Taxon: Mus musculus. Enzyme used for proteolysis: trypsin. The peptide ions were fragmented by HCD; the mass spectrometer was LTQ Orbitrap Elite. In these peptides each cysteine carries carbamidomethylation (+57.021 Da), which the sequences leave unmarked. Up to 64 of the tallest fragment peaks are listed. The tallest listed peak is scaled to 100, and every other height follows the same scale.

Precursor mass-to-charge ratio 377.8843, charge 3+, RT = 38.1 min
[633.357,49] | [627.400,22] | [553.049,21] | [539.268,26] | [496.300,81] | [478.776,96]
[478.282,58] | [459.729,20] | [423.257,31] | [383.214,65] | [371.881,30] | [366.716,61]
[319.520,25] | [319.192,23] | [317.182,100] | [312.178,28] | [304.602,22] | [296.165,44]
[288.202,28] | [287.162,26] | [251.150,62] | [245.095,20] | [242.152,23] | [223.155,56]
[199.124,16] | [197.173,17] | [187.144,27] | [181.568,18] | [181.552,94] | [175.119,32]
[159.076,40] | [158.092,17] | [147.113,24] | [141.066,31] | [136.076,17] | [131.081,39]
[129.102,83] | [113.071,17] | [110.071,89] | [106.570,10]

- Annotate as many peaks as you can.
  175.12 y1; 312.18 y2; 383.21 y3; 496.30 y4; 633.36 y5; 317.18 y5++; 366.72 y6++; 423.26 y7++; 159.08 b2; 158.09 y1-NH3; 478.78 y8-NH3++; 141.07 b2-H2O; 131.08 a2; 371.88 p-H2O+++; 223.16 internal-HL-CO; 242.15 internal-QL; 251.15 internal-HL; 110.07 imm H

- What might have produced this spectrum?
  GTQLVHLAHR (prob. 99%)